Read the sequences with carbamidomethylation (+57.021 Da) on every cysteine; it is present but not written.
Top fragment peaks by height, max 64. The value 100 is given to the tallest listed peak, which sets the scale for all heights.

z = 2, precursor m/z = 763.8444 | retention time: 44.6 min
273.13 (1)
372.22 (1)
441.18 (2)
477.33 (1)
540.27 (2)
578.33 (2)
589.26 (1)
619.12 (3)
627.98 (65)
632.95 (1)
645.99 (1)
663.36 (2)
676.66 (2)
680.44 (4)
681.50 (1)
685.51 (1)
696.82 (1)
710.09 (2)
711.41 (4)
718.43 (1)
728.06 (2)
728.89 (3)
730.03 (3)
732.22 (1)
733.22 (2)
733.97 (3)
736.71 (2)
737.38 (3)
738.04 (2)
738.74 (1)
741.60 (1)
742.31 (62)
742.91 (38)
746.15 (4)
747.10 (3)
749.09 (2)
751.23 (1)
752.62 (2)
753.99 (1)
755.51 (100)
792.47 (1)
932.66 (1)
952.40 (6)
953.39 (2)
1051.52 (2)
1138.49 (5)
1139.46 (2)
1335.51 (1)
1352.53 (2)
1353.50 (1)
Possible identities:
  [+43.0058]-GGDVSVCEWYRR - fairly high
Mods: carbamylation on the N-terminus
Matched intensity: 25%
Bonds covered: 3 of 11
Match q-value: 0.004
Protein: Cytochrome c oxidase subunit 6B1 (Cox6b1, P56391)
Precursor neutral mass: 1525.674 Da
Order not fixed by the main ion series: G1-D3, S5-E8, W9-R12
Peak annotations: 627.98 [y9 2+] | 952.40 [y6-NH3] | 1138.49 [y8-NH3] | 680.44 [y4] | 953.39 [y6-NH3 M+1] | 1051.52 [y7-NH3] | 578.33 [y8 2+] | 1139.46 [y8-NH3 M+1] | 681.50 [y4 M+1]

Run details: Derived from Mus musculus. The protease used was trypsin. Instrument: Orbitrap Fusion ETD; fragmentation: CID. Fragment tolerance: 0.5 m/z.